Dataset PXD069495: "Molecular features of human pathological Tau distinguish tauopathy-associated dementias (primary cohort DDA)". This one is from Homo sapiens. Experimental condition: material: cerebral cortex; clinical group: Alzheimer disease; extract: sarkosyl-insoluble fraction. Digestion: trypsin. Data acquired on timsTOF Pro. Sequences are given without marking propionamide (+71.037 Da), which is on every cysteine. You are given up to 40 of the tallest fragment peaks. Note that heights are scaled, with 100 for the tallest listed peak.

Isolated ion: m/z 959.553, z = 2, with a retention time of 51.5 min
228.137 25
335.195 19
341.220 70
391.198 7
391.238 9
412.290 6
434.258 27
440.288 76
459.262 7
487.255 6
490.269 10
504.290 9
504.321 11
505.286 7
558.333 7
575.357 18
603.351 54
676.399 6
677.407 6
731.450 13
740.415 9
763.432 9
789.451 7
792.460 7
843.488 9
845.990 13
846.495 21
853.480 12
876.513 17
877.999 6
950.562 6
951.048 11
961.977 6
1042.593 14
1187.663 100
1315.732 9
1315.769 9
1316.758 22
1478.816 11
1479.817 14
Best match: VQIVYKPVDLSK(glut)VTSK (90%)
Formula: C88H148N20O27
Calculated monoisotopic mass: 1917.0823 Da
Protein match: Microtubule-associated protein tau (MAPT, P10636)
Position in protein: 623-638
Protein's organism: Homo sapiens
Measured neutral mass: 1917.091 Da
Assignments: 1187.663 -> y(10) | 440.288 -> b(4) | 341.220 -> b(3) | 603.351 -> b(5) | 434.258 -> y(4) | 228.137 -> b(2) | 846.495 -> y(14)++ iso1 | 335.195 -> y(3) | 575.357 -> a(5) | 876.513 -> y(7) | 1479.817 -> y(12) iso1 | 1042.593 -> b(9) | 731.450 -> b(6) | 845.990 -> y(14)++ | 951.048 -> precursor-NH3++ | 1478.816 -> y(12) | 504.321 -> internal IVYK | 391.238 -> internal VYK | 1315.732 -> y(11) | 763.432 -> y(6) | 792.460 -> b(13)++ | 789.451 -> y(13)++ | 487.255 -> y(8)-H2O++ | 950.562 -> precursor-H2O++ | 676.399 -> y(5) | 877.999 -> b(15)-NH3++